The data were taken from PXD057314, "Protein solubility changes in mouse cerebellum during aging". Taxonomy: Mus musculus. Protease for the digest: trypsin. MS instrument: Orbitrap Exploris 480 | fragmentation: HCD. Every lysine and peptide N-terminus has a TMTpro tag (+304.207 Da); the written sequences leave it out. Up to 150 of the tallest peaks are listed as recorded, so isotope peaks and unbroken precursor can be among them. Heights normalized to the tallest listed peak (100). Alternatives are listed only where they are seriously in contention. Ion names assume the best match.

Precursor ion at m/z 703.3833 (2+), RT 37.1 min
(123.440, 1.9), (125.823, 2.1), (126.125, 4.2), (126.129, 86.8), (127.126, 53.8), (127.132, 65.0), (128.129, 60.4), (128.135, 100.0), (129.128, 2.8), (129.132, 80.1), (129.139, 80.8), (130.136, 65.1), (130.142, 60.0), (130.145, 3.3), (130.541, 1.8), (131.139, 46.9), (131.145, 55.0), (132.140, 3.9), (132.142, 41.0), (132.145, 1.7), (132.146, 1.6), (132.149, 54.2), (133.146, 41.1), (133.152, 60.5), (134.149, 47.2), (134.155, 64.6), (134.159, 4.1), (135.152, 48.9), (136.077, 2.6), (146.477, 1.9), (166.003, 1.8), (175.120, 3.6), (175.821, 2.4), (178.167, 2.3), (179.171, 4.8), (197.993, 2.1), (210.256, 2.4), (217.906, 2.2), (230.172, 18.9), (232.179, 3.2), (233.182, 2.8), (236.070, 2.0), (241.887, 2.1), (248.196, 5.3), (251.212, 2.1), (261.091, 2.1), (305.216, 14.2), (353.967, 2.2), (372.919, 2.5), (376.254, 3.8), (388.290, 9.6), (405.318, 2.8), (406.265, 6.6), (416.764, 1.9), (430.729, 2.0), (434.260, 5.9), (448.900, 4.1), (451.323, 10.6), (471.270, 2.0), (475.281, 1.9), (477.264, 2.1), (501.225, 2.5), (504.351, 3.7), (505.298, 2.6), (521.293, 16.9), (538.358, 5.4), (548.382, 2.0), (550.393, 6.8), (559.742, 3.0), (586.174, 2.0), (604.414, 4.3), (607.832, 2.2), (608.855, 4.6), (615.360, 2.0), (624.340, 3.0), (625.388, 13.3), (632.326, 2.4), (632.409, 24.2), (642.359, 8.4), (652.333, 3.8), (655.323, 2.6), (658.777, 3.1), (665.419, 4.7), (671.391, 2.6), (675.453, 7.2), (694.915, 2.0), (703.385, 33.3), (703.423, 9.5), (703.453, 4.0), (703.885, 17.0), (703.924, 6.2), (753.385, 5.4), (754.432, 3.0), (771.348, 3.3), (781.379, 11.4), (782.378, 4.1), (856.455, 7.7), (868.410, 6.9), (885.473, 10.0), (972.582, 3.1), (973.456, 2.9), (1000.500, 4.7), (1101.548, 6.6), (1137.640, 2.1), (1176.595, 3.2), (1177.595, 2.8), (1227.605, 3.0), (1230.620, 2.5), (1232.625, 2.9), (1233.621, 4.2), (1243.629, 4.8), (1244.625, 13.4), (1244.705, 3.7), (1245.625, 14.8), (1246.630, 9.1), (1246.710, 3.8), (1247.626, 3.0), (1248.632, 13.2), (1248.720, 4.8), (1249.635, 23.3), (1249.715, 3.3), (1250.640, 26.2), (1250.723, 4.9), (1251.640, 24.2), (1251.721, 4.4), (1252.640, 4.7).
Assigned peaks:
mz,ion
451.323,y1
538.358,y2
625.388,y3
754.432,y4
885.473,y5
1000.500,y6
406.265,b1
521.293,b2
652.333,b3
781.379,b4
868.410,b5
624.340,a3
753.385,a4
703.385,parent^2
305.216,tag ion
126.125,reporter ion
126.129,reporter ion
127.126,reporter ion
127.132,reporter ion
128.129,reporter ion
128.135,reporter ion
129.128,reporter ion
129.132,reporter ion
129.139,reporter ion
130.136,reporter ion
130.142,reporter ion
130.145,reporter ion
131.139,reporter ion
131.145,reporter ion
132.140,reporter ion
132.142,reporter ion
132.145,reporter ion
132.146,reporter ion
132.149,reporter ion
133.146,reporter ion
133.152,reporter ion
134.149,reporter ion
134.155,reporter ion
134.159,reporter ion
135.152,reporter ion
703.885,parent^2 M+1
782.378,b4 M+1
Match: TDMESSK
Confidence in the match: very high
Modified residues: only the fixed ones; Precursor mass error: +7.4 ppm; Explained intensity: 75%; Cleavages seen: 6 of 6; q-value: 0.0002; From protein: Guanylate kinase (Guk1, Q64520); Organism: Mus musculus
Probable second peptide in the scan: EAHVDVK, charge 2, m/z 703.42; its peaks: b2 505.298, y2 550.393, b3 642.359, y3 665.419, b5 856.455, y6 972.582